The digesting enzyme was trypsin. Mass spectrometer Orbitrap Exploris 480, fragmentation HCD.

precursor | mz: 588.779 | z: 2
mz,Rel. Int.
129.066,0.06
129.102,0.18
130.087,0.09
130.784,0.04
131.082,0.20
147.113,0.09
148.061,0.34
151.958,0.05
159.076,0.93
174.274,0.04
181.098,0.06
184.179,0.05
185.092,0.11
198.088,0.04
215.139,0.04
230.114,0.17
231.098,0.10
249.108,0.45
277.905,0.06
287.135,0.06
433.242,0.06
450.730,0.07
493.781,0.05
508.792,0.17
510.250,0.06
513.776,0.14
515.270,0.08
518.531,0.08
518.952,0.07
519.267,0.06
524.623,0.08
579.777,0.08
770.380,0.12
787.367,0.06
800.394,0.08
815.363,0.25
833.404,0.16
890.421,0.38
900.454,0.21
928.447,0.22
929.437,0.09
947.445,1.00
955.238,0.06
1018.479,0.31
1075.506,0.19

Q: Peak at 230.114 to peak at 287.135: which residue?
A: The spacing comes out at 57.021. That corresponds to glycine (G), residue mass 57.021.

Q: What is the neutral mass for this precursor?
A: With 1.00728 as the proton mass, (m/z − 1.00728) × 2 = 1175.543 Da.

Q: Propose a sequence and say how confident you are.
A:
#1 TGAGGGEREITE (confidence 0.99)

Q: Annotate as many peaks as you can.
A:
148.06	y1 +E
249.11	y2 +T
833.40	y7
890.42	y8 +G
947.45	y9 +G
1018.48	y10 +A
1075.51	y11 +G
159.08	b2 +TG
230.11	b3 +A
287.14	b4 +G
815.36	b9
928.45	b10 +I
231.10	y2-H2O
929.44	y9-H2O
131.08	a2
787.37	a9
900.45	a10
579.78	p-H2O 2+
129.07	internal GA
215.14	internal IT

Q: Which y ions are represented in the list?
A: y1, y2, y7, y8, y9, y10 and y11.

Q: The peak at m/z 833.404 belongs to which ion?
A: The ion y7 accounts for m/z 833.404: the last 7 residues (GEREITE), charge 1+.

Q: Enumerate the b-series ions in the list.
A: b2, b3, b4, b9 and b10.

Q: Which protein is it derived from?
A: CCR4-NOT transcription complex subunit 1 (LOC113504324, A0A7E5WNX7), residues 2381 to 2392.